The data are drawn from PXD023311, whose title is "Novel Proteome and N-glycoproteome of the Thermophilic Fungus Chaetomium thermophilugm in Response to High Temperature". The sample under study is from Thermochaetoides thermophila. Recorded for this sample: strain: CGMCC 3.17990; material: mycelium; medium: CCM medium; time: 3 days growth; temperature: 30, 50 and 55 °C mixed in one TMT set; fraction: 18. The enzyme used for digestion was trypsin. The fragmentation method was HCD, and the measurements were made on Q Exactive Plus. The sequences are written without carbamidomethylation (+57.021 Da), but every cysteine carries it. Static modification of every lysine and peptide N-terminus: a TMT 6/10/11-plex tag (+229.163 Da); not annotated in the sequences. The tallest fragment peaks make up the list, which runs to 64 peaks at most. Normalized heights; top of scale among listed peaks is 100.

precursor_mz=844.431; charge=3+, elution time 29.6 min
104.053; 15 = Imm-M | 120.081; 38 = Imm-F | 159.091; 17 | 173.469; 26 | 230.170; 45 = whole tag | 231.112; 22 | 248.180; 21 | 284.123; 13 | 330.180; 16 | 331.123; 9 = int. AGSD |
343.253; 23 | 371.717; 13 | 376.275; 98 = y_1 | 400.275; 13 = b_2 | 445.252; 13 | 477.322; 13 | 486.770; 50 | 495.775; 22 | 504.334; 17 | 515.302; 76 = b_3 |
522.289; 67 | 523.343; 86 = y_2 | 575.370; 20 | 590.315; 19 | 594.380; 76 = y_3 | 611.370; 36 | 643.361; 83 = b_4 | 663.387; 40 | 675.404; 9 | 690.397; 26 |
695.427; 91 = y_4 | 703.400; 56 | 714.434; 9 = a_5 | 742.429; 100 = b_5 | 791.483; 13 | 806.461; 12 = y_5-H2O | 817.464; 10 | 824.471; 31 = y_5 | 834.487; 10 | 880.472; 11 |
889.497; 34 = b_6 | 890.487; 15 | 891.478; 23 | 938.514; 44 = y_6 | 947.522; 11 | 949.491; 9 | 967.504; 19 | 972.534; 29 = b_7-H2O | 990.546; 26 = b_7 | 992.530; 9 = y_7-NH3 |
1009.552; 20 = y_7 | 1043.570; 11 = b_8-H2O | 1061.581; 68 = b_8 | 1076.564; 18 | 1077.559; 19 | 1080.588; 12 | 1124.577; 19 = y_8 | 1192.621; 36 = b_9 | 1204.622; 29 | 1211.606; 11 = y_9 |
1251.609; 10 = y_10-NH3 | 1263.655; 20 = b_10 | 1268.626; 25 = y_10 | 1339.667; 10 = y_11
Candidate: GLN[Deamidated]QVFTAMAGSDANETAFK
P(correct): 98%
Mods: deamidation on N3; Formula: C105[13C]8H177N25[15N]2O36S; Monoisotopic mass: 2530.2779 Da; Explained intensity: 61%; Bonds covered: 18 of 19; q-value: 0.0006; Precursor neutral mass: 2530.271 Da